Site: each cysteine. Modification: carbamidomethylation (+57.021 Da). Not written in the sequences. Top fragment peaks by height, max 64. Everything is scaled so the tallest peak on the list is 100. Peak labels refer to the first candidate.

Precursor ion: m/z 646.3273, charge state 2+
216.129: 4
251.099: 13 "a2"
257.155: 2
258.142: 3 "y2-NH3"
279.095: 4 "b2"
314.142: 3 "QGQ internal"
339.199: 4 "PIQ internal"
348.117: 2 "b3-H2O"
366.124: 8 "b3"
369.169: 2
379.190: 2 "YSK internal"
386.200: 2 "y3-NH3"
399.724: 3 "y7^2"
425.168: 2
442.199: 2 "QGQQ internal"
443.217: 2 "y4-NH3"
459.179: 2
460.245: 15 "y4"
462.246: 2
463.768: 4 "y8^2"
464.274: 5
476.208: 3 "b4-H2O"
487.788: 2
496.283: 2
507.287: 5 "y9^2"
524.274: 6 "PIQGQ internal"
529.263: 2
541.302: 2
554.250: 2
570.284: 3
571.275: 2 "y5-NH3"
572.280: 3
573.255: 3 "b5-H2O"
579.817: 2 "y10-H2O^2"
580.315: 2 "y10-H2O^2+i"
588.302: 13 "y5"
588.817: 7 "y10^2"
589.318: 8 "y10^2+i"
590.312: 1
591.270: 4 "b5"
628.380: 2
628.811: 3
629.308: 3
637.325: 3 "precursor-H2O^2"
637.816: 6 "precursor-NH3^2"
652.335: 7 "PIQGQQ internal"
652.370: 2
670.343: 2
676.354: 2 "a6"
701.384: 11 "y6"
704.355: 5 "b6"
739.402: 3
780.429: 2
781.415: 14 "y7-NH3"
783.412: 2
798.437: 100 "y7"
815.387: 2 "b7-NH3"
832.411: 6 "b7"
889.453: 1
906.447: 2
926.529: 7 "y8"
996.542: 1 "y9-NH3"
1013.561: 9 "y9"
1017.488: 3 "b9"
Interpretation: DYSKPIQGQQK - 99%
Modifications: none; Calculated mass: 1290.6568 Da; Share of listed intensity explained: 84%; Backbone bonds with an ion: 8 of 10; Residues whose order the peaks leave open: G8-Q9, Q10-K11

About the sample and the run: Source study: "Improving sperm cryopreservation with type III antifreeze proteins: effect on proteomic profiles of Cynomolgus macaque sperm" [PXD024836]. Sample conditions: organism: Macaca fascicularis; material: sperm. Proteolytic enzyme: trypsin. Mass spectrometer used: timsTOF Pro.